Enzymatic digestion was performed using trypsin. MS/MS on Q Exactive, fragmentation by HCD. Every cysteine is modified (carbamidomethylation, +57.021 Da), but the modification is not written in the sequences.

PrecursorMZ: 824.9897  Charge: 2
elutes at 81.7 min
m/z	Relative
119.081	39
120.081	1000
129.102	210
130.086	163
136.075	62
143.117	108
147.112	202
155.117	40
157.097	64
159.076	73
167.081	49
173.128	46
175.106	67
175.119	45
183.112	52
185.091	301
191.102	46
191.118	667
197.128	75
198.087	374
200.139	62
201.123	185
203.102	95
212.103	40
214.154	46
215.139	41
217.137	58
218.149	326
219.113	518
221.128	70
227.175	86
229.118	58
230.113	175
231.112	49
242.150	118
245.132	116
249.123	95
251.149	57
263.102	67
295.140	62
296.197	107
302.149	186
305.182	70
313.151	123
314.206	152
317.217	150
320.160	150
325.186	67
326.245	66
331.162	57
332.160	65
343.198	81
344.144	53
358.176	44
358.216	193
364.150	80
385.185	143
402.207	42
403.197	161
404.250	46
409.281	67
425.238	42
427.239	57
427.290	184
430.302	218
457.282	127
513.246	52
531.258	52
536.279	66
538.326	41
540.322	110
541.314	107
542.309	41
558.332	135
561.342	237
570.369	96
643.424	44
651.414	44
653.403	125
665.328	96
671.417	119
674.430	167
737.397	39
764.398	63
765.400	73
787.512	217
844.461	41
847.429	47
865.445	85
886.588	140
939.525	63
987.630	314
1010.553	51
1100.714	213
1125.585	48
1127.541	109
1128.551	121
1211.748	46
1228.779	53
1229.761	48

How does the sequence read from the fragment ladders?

The precursor m/z of 824.9897 at charge 2+ translates to a neutral mass of 1647.965 Da.

y ladder from the C-terminus, baseline water + proton = 19.018:
y1 147.112: +128.094 = K
y2 218.149: +71.037 = A
y3 317.217: +99.068 = V
y4 430.302: +113.085 = L/I
y5 561.342: +131.040 = M
y6 674.430: +113.088 = L/I
y7 787.512: +113.082 = L/I
y8 886.588: +99.076 = V
y9 987.630: +101.042 = T
y10 1100.714: +113.084 = L/I
y11 1228.779: +128.065 = Q
End of the y ladder to MH+: 420.19 = a stretch that the mass alone does not identify

b series, read from the N-terminus, beginning at a proton (1.007):
b2 219.113: +218.106 = a gap consistent with A + F
b3 320.160: +101.047 = T

From b 320.160, y 1228.779 and the neutral mass: 101.04 = T

Result: [gap 218.106]TTQLTVLLMLVAK, incomplete where a mass is shown. Read L as L or I.

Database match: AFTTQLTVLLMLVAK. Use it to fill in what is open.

218.106 Da is AF, whose residues add up to 218.106.
Peptide mass: 1647.963 Da (calculated).

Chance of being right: 99%
Fragment matches:
* 120.081 = Imm-F
* 191.118 = a2
* 219.113 = b2
* 218.149 = y2
* 987.630 = y9
* 185.091 = internal TT-H2O
* 561.342 = y5
* 430.302 = y4
* 787.512 = y7
* 1100.714 = y10
* 129.102 = y1-H2O
* 147.112 = y1
* 358.216 = internal LLM
* 302.149 = b3-H2O
* 201.123 = y2-NH3
* 427.290 = internal LTVL
* 230.113 = internal TQ
* 674.430 = y6
* 130.086 = y1-NH3
* 403.197 = b4-H2O
* 314.206 = internal LTV
* 317.217 = y3
* 320.160 = b3
* 886.588 = y8
* 457.282 = internal VLLM
* 313.151 = internal TTQ-H2O
* 242.150 = internal QL
* 245.132 = internal LM
* 296.197 = internal LTV-H2O
* 203.102 = internal TT
* 249.123 = internal FT
* 227.175 = internal LL
* 343.198 = internal TQL
* 197.128 = internal LT-H2O
* 221.128 = internal FT-CO
* 175.106 = internal TT-CO
* 325.186 = internal TQL-H2O
* 326.245 = internal VLL
* 200.139 = y2-H2O
* 217.137 = internal LM-CO
* 331.162 = internal TTQ
* 1228.779 = y11
* 531.258 = b5-H2O
* 231.112 = internal FT-H2O
* 1211.748 = y11-NH3
* 214.154 = internal QL-CO
* 844.461 = b8-H2O
* 215.139 = internal LT
* 212.103 = internal TQ-H2O